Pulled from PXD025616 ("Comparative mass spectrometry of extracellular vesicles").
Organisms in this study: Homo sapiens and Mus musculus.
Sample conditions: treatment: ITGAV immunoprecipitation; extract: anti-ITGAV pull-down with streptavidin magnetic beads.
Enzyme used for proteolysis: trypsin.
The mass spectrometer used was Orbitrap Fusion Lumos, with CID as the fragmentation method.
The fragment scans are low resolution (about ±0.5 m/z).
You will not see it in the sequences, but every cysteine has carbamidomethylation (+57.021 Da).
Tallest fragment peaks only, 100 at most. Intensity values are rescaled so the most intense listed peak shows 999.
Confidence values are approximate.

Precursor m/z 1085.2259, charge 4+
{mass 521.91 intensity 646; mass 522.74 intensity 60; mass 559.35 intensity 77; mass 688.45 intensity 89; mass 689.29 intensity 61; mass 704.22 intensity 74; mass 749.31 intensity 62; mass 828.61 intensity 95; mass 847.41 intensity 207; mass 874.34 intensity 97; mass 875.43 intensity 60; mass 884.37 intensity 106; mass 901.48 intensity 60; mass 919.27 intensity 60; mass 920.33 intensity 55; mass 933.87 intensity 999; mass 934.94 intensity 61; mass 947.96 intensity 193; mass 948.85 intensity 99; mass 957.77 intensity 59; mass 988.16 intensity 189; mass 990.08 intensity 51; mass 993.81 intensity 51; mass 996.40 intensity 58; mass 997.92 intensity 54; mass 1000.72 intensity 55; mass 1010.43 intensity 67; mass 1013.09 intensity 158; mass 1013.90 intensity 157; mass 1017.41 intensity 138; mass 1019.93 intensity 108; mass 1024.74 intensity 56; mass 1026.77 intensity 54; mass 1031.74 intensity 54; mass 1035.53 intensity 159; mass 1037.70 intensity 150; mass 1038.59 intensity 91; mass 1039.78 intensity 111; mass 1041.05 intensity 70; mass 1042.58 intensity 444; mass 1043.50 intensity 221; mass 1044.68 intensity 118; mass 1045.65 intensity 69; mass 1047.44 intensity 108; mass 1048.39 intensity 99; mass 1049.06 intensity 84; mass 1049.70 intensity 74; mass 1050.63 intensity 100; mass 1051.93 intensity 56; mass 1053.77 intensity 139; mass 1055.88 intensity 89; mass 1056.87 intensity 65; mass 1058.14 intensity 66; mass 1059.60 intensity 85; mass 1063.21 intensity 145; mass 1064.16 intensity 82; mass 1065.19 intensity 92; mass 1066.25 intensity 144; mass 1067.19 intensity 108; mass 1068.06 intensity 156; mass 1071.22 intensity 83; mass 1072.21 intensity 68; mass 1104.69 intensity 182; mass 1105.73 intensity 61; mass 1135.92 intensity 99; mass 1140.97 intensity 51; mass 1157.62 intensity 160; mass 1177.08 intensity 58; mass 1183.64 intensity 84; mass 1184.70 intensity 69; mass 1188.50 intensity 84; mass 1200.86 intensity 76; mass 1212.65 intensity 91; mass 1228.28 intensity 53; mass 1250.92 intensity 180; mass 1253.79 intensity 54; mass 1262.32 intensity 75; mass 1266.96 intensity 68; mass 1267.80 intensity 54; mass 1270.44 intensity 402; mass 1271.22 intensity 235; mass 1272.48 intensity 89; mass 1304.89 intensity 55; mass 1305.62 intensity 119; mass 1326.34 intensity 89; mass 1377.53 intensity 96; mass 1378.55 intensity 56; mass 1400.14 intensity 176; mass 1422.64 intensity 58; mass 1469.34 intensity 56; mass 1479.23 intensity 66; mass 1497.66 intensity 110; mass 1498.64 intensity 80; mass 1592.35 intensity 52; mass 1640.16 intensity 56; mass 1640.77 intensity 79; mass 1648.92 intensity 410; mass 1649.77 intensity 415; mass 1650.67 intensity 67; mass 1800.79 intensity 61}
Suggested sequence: [+42.0106]-MDHYDSQQTNDYMQPEEDWDRDLLLDPAWEKQQR
Certainty: near certain
Modifications: acetylation on the N-terminus
Chemical formula: C186H269N51O66S2
Calculated monoisotopic mass: 4336.8702 Da
Precursor mass error: +1.0 ppm
Share of listed intensity explained: 40%
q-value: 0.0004
Residues the ladder does not order: M1-Y4, S6-Q7, T9-D11, M13-Q14, P15-L25, P27-A28, K31-R34
Interpreted peaks: y8^2 = 521.91; y4 = 559.35; y5 = 688.45; b5 = 704.22; y20^3 = 847.41; y6 = 874.34; y6+i = 875.43; b7 = 919.27; y22^3 = 933.87; y23^3 = 988.16; y8 = 1042.58; y8+i = 1043.50; b8 = 1047.44; y9 = 1157.62; y19-H2O^2 or y29^3 = 1212.65; y30^3 = 1250.92; y20^2 or y10 = 1270.44; b11 = 1377.53; b11+i = 1378.55; y22^2 = 1400.14; b26^2 = 1648.92